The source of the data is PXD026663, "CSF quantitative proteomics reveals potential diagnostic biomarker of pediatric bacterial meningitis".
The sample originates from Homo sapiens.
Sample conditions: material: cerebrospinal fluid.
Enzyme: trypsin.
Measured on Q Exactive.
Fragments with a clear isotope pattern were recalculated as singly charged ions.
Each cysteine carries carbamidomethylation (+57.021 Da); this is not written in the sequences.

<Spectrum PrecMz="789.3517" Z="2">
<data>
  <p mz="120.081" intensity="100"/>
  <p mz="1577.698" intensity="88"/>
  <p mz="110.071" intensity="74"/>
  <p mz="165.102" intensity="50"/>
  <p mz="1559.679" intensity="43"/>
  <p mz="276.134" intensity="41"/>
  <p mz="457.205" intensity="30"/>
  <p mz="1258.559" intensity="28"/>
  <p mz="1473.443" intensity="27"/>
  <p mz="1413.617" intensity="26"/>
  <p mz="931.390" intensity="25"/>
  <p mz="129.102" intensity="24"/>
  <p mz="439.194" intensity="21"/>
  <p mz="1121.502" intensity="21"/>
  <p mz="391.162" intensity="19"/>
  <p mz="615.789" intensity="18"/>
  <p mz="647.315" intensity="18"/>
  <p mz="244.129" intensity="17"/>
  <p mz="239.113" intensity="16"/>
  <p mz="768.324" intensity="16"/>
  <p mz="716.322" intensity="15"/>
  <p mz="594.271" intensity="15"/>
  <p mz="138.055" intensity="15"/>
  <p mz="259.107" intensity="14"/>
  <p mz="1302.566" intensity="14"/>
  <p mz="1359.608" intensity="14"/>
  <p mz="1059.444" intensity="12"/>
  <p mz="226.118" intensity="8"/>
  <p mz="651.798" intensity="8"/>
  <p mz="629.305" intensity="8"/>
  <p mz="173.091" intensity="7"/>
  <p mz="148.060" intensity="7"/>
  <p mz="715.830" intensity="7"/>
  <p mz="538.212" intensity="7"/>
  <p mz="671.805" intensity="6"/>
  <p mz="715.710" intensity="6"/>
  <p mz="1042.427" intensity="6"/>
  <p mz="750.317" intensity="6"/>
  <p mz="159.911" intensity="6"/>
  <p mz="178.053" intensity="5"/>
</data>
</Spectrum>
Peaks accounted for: 148.060 = y1, 457.205 = y4, 594.271 = y5, 768.324 = y7, 931.390 = y8, 1059.444 = y9, 1302.566 = y11, 276.134 = b2, 391.162 = b3, 647.315 = b5, 1121.502 = b9, 1258.559 = b10, 1359.608 = b11, 715.830 = b12^2, 439.194 = y4-H2O, 750.317 = y7-H2O, 1042.427 = y9-NH3, 259.107 = b2-NH3, 629.305 = b5-H2O, 1413.617 = b12-NH3, 1577.698 = precursor, 173.091 = TA internal, 239.113 = HT internal, 244.129 = DK internal, 110.071 = H immonium, 120.081 = F immonium
Best candidate: FQDKQYSSHHTAE
Match confidence: 99%
PTMs: none
Formula: C68H96N20O24
Calculated monoisotopic mass: 1576.6906 Da
Backbone bonds with an ion: 10 of 12
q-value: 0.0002
Organism: Homo sapiens
Observed mass: 1576.689 Da
Termini: one end was not made by the enzyme
Residues the ladder does not order: F1-Q2